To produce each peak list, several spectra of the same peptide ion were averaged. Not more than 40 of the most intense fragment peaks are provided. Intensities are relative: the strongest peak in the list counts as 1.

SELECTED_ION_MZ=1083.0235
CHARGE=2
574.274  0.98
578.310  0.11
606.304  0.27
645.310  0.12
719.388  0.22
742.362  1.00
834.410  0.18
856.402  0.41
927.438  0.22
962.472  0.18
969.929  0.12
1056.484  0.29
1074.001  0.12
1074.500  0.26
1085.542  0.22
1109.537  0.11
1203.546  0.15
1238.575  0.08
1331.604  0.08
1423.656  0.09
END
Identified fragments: 574.274: y5 | 645.310: y6 | 742.362: y7 | 856.402: y8 | 927.438: y9 | 1056.484: y10 | 1203.546: y11 | 1331.604: y12 | 969.929: y17++ | 606.304: b5 | 719.388: b6 | 834.410: b7 | 962.472: b8 | 1109.537: b9 | 1238.575: b10 | 1423.656: b12 | 578.310: a5 | 1074.001: parent-H2O++ | 1074.500: parent-NH3++
Best candidate: ILSEYLDQFEANPAPNESK [99%]
Share of listed intensity explained: 96%; Backbone bonds with an ion: 11 of 18; Order not shown by the fragments: S3-Y5, P15-K19

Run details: The analysed material came from Zea mays. The fragmentation method was CID.